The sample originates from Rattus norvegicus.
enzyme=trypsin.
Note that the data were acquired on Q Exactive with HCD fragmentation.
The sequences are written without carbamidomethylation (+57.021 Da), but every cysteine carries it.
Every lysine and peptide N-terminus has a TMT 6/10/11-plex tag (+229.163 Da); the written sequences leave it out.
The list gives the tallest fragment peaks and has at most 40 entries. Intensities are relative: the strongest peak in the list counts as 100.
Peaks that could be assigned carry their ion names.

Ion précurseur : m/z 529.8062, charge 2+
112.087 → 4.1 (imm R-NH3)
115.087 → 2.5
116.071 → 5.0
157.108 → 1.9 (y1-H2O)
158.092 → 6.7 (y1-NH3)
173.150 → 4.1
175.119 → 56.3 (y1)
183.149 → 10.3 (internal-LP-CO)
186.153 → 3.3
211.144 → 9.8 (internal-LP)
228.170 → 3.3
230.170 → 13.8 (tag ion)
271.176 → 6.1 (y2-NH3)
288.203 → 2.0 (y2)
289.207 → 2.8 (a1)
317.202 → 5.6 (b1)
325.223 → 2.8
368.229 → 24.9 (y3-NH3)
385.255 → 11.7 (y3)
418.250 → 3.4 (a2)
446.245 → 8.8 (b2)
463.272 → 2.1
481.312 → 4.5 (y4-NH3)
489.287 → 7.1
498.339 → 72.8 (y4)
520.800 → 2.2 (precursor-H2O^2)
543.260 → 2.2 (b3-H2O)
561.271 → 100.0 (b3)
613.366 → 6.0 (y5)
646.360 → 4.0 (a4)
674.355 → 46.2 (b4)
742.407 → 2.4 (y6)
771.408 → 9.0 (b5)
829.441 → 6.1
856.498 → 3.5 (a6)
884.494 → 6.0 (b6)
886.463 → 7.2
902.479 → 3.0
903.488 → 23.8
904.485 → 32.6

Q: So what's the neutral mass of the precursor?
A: Take the m/z, subtract 1.00728, multiply what remains by 2, and you get 1057.598 Da.

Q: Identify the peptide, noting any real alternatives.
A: SEDLPLR
ID confidence: 99%
Other possibilities: -

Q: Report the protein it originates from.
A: Extended synaptotagmin-1 (Esyt1, Q9Z1X1), residues 796 to 802.